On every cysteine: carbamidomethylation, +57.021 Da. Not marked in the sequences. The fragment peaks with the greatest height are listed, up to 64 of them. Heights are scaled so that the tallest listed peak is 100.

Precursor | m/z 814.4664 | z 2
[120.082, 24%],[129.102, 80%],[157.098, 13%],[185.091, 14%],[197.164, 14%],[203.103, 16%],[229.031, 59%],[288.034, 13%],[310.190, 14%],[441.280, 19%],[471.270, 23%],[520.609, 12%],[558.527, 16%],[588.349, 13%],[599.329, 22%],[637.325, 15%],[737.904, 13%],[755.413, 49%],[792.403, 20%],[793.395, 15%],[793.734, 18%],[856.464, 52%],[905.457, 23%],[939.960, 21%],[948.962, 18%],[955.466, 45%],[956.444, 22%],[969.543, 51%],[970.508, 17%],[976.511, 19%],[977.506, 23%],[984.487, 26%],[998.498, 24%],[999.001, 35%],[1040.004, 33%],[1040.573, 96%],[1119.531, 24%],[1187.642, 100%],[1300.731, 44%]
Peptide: KAQLFALTGVQPARQ
Match confidence: very strong
Other contenders: -
Modified residues: none; Calculated mass: 1626.9206 Da; Matched intensity: 52%; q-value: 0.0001; Taxon: Homo sapiens; Precursor neutral mass: 1626.918 Da
What each peak is:
120.082	immonium F
129.102	int GV-CO
157.098	int GV
310.190	b3-H2O
441.280	b4
471.270	y4
588.349	b5
599.329	y5
755.413	y7
856.464	y8
969.543	y9
1040.573	y10
1187.642	y11
1300.731	y12

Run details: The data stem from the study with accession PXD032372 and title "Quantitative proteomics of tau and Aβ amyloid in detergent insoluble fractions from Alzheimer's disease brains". The origin of the sample is Homo sapiens. Experimental condition: material: frontal cortex; clinical group: Alzheimer's disease. Proteins were proteolysed with Lys-N. Fragmentation by HCD; spectra measured on Orbitrap Eclipse.